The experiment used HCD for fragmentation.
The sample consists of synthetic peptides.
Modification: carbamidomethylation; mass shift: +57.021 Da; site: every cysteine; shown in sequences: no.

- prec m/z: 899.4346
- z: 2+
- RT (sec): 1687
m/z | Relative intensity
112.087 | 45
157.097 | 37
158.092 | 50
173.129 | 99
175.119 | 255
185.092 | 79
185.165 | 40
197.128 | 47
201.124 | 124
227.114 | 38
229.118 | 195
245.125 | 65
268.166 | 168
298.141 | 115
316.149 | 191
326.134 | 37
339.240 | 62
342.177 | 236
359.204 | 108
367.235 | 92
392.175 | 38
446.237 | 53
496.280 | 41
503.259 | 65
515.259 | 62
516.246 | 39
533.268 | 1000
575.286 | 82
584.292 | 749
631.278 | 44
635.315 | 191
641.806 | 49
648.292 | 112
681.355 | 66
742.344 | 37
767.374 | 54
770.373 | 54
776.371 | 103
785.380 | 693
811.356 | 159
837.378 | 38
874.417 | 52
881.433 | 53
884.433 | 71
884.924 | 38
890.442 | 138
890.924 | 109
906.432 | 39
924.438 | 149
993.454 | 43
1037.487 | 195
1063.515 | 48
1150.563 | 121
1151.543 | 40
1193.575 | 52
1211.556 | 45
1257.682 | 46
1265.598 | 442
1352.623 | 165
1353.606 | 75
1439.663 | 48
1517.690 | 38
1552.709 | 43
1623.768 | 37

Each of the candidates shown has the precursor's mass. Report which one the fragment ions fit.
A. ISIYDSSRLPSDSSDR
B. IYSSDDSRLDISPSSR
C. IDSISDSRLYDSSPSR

Choose C, IDSISDSRLYDSSPSR. Totals of matched b and y ions: 3 for A, 7 for B and 18 for C.

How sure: high
Fragment matches: y5 at 533.268, y10++ at 584.292, y14++ at 785.380, b11 at 1265.598, y1 at 175.119, y3-NH3 at 342.177, b2 at 229.118, b3 at 316.149, b12 at 1352.623, y7 at 811.356, y8 at 924.438, parent-H2O++ at 890.442, a2 at 201.124, b10 at 1150.563, b3-H2O at 298.141, y6 at 648.292, parent-NH3++ at 890.924, y3 at 359.204, y14-H2O++ at 776.371, y10-H2O++ at 575.286, internal SP at 185.092, y2-NH3 at 245.125, y5-H2O at 515.259, y4 at 446.237, b8 at 874.417, y1-NH3 at 158.092, y11++ at 641.806, y9-NH3 at 1063.515, b13 at 1439.663, immonium R-NH3 at 112.087, y6-NH3 at 631.278, y14-NH3 at 1552.709, y8-H2O at 906.432, y5-NH3 at 516.246, internal SP-CO at 157.097, b15 at 1623.768